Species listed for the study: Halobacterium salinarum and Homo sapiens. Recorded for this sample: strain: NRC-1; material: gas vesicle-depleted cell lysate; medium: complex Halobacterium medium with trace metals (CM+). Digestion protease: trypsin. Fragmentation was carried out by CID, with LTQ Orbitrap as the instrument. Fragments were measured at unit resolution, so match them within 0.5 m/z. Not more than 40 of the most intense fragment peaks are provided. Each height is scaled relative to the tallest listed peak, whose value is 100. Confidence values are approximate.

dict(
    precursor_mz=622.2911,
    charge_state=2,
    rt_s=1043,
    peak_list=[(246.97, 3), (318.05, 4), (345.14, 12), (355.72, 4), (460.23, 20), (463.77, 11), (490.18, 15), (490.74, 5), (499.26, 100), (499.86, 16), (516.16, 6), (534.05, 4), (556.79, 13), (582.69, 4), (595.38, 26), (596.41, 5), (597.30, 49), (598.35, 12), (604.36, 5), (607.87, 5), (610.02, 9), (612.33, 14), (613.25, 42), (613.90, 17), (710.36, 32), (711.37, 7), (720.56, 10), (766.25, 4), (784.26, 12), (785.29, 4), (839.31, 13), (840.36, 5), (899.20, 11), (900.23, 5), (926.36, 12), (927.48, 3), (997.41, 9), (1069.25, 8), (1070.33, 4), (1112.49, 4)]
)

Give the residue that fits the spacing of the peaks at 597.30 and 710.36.
The two peaks differ by 113.06; this matches leucine or isoleucine (L/I), residue mass 113.08.

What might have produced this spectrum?
MDASELHDAVR
Assignment confidence: secure, 99%

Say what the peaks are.
b2 246.97, b3 318.05, y3 345.14, y6^2+ 355.72, y4 460.23, y8^2+ 463.77, y9-H2O^2+ 490.18, y9^2+ 499.26, b5-H2O 516.16, b5 534.05, y10^2+ 556.79, y5 597.30, y5 isotope 598.35, precursor-H2O^2+ 613.25, y6 710.36, y6 isotope 711.37, b7-H2O 766.25, b7 784.26, b7 isotope 785.29, y7 839.31, y7 isotope 840.36, b8 899.20, b8 isotope 900.23, y8 926.36, y8 isotope 927.48, y9 997.41, b10 1069.25, b10 isotope 1070.33, y10 1112.49

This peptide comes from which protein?
Ferritin domain protein (VNG_2392H, Q9HMT8, Halobacterium salinarum), residues 1 to 11.

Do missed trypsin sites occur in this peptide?
Zero missed sites.

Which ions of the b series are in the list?
b2, b3, b5, b7, b8 and b10.